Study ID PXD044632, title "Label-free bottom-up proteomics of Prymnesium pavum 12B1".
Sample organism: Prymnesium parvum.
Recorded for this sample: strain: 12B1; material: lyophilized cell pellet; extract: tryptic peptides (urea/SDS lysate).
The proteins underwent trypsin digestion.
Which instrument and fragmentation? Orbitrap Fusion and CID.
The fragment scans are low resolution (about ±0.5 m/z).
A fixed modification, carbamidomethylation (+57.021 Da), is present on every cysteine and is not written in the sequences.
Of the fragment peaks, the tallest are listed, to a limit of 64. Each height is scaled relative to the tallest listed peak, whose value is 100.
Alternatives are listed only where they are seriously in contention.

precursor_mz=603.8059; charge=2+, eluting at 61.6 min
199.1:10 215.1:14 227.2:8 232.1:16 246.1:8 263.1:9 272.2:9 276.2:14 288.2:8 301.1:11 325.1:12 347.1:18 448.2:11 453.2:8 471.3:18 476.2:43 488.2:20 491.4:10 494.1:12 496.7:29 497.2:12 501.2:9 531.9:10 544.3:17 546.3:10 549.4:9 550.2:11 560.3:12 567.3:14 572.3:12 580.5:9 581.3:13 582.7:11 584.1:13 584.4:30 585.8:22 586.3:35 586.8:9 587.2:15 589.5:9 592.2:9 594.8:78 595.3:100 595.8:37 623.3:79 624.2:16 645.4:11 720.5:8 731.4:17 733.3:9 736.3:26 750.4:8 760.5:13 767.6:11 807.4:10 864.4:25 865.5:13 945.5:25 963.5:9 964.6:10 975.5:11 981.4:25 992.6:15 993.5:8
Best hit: LTQQLFEDGR
Est. probability: 99%
Mods: none
Formula: C52H83N15O18
Precursor mass error: -5.6 ppm
Share of listed intensity explained: 43%
Protein match: Nudix hydrolase domain-containing protein (AB1Y20_000081, A0AB34K7Y6)
Residues: 184-193
Measured neutral mass: 1205.597 Da
Fragment annotation: 215.1: b2 | 232.1: y2 | 325.1: b3-H2O | 347.1: y3 | 453.2: b4-H2O | 471.3: b4 | 476.2: y4 | 496.7: y8^2+ | 567.3: b5-NH3 | 584.4: b5 | 594.8: precursor-H2O^2+ | 623.3: y5 | 624.2: y5 isotope | 731.4: b6 | 736.3: y6 | 864.4: y7 | 865.5: y7 isotope | 975.5: b8 | 992.6: y8 | 993.5: y8 isotope